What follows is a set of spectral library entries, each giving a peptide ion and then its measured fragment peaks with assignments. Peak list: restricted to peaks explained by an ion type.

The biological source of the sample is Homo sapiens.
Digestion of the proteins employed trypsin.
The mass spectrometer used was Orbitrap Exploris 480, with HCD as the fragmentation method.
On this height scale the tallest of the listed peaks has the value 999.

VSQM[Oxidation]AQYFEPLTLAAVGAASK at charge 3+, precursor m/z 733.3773
120.081	999	immonium F
136.076	410	immonium Y
183.149	343	int(PL-28)
187.108	99	b2
211.144	373	int(PL)
227.103	109	int(EP)
234.145	117	y2
277.118	158	int(FE)
294.181	351	int(PLT-18)
312.192	180	int(PLT)
376.220	125	y4
433.241	377	y5
434.171	90	int(SQM[Oxidation]A)
440.181	99	int(YFE)
462.203	89	b4
532.310	284	y6
533.240	131	b5
540.824	288	y12-18^2
549.830	332	y12^2
603.346	598	y7
661.299	406	b6
674.383	678	y8
787.469	546	y9
824.361	299	b7
870.503	101	y10-18
888.514	804	y10
971.429	116	b8
1001.601	181	y11
1080.641	101	y12-18
1098.653	500	y12
1100.470	607	b9
How sure: almost certain

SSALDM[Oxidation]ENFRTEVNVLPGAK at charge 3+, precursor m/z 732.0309
120.081	33	immonium F
129.066	63	int(GA)
129.102	58	y1-18
130.086	37	y1-17
147.076	182	a2
147.113	66	y1
157.061	160	b2-18
157.134	117	int(AL-28)
175.071	180	b2
185.129	68	int(AL)
201.123	62	y2-17
218.150	49	y2
226.119	50	int(PGA)
228.098	583	b3-18
229.118	36	int(LD)
246.109	342	b3
300.155	39	int(ALD)
331.198	71	a4
341.183	35	b4-18
359.193	85	b4
372.224	563	y4
474.220	40	b5
485.308	100	y5
592.344	91	y11^2
650.331	97	y17^3
665.880	41	y12^2
666.379	58	y12^2+i
674.010	57	y18^3
698.420	66	y7
722.898	103	y13^2
726.364	53	precursor-17^3
778.415	47	y14-18^2
787.418	95	y14^2
787.920	127	y14^2+i
797.490	68	y8
828.939	50	y15-64^2
829.442	65	y15-64^2+i
860.937	218	y15^2
886.452	258	y16-64^2
909.944	49	y16-17^2
918.451	803	y16^2
918.953	999	y16^2+i
942.995	52	y17-64^2
974.993	288	y17^2
975.495	417	y17^2+i
978.514	49	y18-64^2
979.016	82	y18-64^2+i
1010.511	250	y18^2
How sure: almost certain

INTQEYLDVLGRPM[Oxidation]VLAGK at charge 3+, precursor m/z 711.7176
129.102	270	y1-18
130.086	303	y1-17
136.076	681	immonium Y
147.113	447	y1
200.140	323	a2
211.108	180	b2-17
228.134	922	b2
636.362	329	y12^2
692.903	343	y13^2
705.714	362	precursor-18^3
742.436	220	y14-64^2
774.435	562	y14^2
774.936	653	y14^2+i
838.956	999	y15^2
902.984	427	y16^2
953.509	980	y17^2
1001.524	190	y18-18^2
1010.530	237	y18^2
1011.034	377	y18^2+i
1057.617	175	y10
How sure: almost certain

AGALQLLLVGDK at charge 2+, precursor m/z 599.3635
129.066	211	b2
129.102	195	y1-18
147.113	330	y1
200.103	951	b3
242.150	377	int(GAL)
262.140	261	y2
285.192	470	a4
313.187	275	b4
319.161	999	y3
355.234	135	int(LQL)
418.230	461	y4
424.220	133	b5-17
434.268	137	y8-18^2
441.246	189	b5
499.817	149	y9^2
531.313	489	y5
554.330	191	b6
644.398	552	y6
667.414	175	b7
757.481	922	y7
868.516	314	y8-17
885.539	801	y8
998.624	291	y9
How sure: almost certain

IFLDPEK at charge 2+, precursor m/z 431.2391
120.081	532	immonium F
129.102	165	y1-18
147.113	185	y1
233.165	662	a2
261.160	282	b2
373.208	999	y3
488.235	200	y4
601.319	523	y5
748.387	630	y6
How sure: almost certain